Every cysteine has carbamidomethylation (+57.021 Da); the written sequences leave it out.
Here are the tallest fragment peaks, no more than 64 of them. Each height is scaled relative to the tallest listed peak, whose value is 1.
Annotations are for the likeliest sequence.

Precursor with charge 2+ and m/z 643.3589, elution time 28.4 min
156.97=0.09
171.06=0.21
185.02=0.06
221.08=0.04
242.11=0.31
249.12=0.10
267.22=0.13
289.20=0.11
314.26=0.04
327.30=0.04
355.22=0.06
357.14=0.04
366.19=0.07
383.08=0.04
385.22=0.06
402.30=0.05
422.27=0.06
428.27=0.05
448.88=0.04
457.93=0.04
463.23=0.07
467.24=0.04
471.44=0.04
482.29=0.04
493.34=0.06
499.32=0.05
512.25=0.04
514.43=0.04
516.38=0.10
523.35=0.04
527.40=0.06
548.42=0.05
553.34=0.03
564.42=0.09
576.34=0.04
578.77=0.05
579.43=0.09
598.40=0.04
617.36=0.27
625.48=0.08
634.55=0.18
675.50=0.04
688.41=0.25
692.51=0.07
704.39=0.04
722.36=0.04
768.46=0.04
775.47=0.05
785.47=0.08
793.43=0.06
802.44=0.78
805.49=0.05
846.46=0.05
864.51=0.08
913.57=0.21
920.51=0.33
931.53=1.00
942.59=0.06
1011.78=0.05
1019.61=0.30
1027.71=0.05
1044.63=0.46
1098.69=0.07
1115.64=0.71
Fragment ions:
289.20 → y3
402.30 → y4
516.38 → y5
617.36 → y6
688.41 → y7
802.44 → y8
931.53 → y9
1044.63 → y10
1115.64 → y11
171.06 → b2
242.11 → b3
355.22 → b4
598.40 → b6
385.22 → y4-NH3
499.32 → y5-NH3
785.47 → y8-NH3
913.57 → y9-H2O
1098.69 → y11-NH3
327.30 → a4
634.55 → p-H2O 2+
Candidate: AVALENATNLAAK
Estimated confidence: 99%
PTMs: none; Formula: C55H96N16O19; Neutral mass: 1284.703 Da; Residues the ladder does not order: A1-V2, A11-K13

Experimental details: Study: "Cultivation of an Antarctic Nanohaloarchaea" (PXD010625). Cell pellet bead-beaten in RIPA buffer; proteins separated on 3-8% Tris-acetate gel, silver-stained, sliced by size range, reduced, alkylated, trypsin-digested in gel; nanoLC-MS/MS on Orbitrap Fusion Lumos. The sample: run type: fraction series; organism: Candidatus Nanohaloarchaeum antarcticus with Halorubrum lacusprofundi (enrichment co-culture); material: cells (whole cell protein extract); extract: SDS-PAGE gel slice, in-gel trypsin digest; fraction: gel slice 95-175 kDa. The peptides result from digestion with trypsin. Recorded on Orbitrap Fusion Lumos. MS2 resolution: low (0.5 m/z tolerance).